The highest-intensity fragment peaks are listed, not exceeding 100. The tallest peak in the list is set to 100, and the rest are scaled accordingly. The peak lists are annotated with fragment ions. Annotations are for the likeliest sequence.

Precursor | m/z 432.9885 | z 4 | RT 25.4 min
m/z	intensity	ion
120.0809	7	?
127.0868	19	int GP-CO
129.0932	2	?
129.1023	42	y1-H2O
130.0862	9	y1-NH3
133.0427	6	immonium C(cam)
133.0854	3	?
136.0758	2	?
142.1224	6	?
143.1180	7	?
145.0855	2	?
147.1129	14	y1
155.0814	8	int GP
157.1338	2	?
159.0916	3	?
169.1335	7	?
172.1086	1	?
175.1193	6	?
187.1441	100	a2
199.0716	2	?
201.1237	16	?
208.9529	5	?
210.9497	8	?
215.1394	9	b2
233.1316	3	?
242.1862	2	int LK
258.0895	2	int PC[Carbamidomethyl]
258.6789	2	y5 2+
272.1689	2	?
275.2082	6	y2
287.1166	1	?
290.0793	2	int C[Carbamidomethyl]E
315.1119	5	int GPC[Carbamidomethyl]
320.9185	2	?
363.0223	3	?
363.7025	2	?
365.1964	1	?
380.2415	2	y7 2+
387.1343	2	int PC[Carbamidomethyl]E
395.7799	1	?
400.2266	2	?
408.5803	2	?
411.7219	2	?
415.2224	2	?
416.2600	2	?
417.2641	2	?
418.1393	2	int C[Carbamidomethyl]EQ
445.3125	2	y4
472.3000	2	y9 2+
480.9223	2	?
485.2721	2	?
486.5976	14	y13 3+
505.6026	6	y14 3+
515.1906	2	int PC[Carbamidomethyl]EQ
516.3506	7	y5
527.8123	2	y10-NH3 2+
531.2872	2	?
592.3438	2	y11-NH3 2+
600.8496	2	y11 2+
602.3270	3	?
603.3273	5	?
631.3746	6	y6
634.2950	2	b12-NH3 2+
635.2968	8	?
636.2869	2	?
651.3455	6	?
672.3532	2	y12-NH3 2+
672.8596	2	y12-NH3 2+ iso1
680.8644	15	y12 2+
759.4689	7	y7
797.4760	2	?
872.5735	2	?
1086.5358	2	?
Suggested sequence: TIGPC[Carbamidomethyl]EQALKDAGLKK
Posterior probability: 99%
Molecular formula: C74H129N21O24S
Monoisotopic mass: 1727.9240 Da
Precursor mass error: +0.5 ppm
Cleavages seen: 11 of 15
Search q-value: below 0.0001
Precursor neutral mass: 1727.925 Da
Order taken from the database: T1-I2, E6-Q7, A8-L9, G13-L14

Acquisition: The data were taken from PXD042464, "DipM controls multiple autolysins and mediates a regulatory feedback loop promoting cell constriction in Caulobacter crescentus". Sample from Caulobacter vibrioides. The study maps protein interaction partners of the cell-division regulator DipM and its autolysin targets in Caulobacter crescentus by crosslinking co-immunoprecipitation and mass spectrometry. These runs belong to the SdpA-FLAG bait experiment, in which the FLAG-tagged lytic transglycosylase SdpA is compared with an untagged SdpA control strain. Sample details: strain: NA1000 derivative; material: cells; extract: anti-FLAG co-immunoprecipitation after formaldehyde crosslinking. Enzymatic digestion was performed using trypsin. Spectra were recorded on Q Exactive Plus using HCD fragmentation.